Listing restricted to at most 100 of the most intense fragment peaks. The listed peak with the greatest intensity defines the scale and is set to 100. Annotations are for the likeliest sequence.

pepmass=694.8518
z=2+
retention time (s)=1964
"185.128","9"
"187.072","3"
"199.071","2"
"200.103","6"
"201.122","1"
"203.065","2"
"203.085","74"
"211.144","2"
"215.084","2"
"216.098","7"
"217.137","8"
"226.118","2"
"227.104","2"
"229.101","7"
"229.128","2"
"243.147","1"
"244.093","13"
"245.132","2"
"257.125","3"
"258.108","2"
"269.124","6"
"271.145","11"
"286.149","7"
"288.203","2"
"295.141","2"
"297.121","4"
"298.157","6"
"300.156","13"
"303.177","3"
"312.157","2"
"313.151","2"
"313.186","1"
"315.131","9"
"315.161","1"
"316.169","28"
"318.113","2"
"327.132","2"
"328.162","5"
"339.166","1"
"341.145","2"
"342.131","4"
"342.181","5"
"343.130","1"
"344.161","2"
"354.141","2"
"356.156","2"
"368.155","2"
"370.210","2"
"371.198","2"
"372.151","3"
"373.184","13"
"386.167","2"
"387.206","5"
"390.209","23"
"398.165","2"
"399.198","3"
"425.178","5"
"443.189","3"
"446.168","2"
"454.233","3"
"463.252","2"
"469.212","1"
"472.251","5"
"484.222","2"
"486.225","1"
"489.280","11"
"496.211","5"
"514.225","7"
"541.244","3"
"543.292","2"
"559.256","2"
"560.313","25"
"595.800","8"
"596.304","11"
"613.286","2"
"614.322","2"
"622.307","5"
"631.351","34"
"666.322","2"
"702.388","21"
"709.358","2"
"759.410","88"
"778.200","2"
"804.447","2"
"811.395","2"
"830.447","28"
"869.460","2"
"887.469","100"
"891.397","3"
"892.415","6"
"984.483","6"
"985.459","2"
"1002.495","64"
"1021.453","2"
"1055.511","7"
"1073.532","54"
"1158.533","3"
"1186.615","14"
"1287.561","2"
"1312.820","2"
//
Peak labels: {"303.177": "y2", "390.209": "y3", "489.280": "y4", "560.313": "y5", "631.351": "y6", "702.388": "y7", "759.410": "y8", "830.447": "y9", "887.469": "y10", "1002.495": "y11", "1073.532": "y12", "1186.615": "y13", "203.085": "b2", "316.169": "b3", "387.206": "b4", "559.256": "b6", "286.149": "y2-NH3", "373.184": "y3-NH3", "472.251": "y4-NH3", "543.292": "y5-NH3", "614.322": "y6-NH3", "869.460": "y10-H2O", "984.483": "y11-H2O", "298.157": "b3-H2O", "484.222": "b5-H2O", "541.244": "b6-H2O", "185.128": "int(LA)", "187.072": "int(AD)", "200.103": "int(AGA)", "216.098": "int(SQ)", "217.137": "int(ML-CO)", "244.093": "int(ADG)", "245.132": "int(ML)", "257.125": "int(GAGA)", "300.156": "int(LAD)", "313.186": "int(AAAV)", "315.131": "int(ADGA)"}
Call: AMLADGAGAAAVSQR (almost certain)
Molecular formula: C56H97N19O20S
Mass error: +0.9 ppm
Matched intensity: 79%
Bonds covered: 12 of 14
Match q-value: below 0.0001
From protein: EF-hand domain-containing protein (LMXM_11_0810, E9ANM5)
Protein positions: 844-858
Protein's organism: Leishmania mexicana
Observed mass: 1387.689 Da

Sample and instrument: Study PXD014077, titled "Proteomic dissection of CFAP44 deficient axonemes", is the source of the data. The sample was prepared from Leishmania mexicana MHOM/GT/2001/U1103. Experimental condition: strain: MHOM/GT/2001/U1103 Cas9 T7; material: flagellar skeletons (axonemes) of promastigotes; genotype: parental (Cas9 T7); extract: detergent- and salt-insoluble flagellar skeleton fraction. The proteins were cleaved with trypsin. Spectra were acquired by HCD fragmentation; the instrument was Q Exactive.